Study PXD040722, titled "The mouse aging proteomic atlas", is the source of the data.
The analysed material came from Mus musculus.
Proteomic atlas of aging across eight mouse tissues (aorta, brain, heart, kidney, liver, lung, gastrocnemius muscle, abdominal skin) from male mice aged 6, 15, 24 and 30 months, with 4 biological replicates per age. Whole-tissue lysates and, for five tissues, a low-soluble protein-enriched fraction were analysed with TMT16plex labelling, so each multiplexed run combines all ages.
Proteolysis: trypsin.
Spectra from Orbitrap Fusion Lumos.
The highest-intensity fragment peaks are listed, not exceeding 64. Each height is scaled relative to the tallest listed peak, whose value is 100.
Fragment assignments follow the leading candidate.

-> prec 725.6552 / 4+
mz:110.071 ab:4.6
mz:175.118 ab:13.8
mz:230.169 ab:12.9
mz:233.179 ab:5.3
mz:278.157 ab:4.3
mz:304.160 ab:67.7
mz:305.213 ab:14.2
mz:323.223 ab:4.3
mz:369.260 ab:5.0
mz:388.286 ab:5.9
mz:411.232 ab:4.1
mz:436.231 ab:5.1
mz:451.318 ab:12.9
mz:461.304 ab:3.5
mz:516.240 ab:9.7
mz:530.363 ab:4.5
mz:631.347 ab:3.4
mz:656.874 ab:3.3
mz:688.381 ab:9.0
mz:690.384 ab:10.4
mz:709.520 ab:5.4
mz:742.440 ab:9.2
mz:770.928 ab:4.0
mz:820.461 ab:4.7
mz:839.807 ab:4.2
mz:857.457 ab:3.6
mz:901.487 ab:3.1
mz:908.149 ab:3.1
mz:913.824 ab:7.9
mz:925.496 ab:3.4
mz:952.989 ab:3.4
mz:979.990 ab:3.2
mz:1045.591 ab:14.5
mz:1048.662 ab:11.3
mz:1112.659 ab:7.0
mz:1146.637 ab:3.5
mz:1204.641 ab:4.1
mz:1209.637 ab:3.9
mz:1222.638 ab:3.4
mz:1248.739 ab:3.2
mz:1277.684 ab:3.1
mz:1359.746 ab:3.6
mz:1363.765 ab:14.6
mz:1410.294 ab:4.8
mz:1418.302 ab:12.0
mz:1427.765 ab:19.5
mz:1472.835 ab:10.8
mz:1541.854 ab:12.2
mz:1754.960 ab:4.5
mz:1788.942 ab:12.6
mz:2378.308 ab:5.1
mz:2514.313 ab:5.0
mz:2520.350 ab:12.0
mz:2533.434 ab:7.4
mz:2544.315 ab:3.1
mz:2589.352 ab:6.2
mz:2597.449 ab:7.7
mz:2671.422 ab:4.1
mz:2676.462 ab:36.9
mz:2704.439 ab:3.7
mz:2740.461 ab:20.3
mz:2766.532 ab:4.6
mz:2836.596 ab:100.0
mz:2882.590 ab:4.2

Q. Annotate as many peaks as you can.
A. 175.12 -> y1; 304.16 -> y2; 516.24 -> y4; 1045.59 -> y6; 1146.64 -> y7; 1359.75 -> y9; 1472.84 -> y10; 369.26 -> b1²⁺; 1112.66 -> b4; 656.87 -> b6²⁺; 1427.77 -> b7; 770.93 -> b8²⁺; 820.46 -> b9²⁺; 1048.66 -> b4-CH4SO; 1248.74 -> b6-CH4SO; 1363.77 -> b7-CH4SO; 709.52 -> a1; 742.44 -> int PK(tmtpro)PD; 305.21 -> tag ion

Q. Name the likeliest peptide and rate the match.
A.
1. (tmtpro)-K(tmtpro)M(ox)LDAEDIVNTPK(tmtpro)PDER: 99%